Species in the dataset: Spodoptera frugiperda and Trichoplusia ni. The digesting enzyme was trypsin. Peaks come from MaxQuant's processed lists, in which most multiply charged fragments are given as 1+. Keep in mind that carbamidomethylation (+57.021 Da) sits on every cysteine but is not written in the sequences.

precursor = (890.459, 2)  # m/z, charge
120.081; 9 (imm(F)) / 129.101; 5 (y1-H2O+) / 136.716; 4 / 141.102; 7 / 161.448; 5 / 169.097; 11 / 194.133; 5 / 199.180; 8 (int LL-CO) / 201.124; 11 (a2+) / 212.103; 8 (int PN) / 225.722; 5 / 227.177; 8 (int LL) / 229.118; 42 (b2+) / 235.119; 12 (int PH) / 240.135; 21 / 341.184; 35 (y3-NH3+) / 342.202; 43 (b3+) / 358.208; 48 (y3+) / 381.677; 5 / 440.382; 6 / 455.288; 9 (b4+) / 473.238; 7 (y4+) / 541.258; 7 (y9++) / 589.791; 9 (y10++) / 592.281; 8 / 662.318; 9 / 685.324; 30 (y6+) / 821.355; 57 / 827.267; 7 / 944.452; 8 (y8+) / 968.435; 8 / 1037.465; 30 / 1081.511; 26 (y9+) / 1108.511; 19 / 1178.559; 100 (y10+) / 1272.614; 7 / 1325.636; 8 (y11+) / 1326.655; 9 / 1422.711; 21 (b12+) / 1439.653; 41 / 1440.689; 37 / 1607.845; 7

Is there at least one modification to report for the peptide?
None to report.

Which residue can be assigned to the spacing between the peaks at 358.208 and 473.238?
Peak-to-peak difference 115.030; matches aspartate (D), residue mass 115.027.

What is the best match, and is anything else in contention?
EVLLFPHMKPDDPNK
Certainty: 0.99
Could also be: none found

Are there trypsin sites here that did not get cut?
Zero missed sites.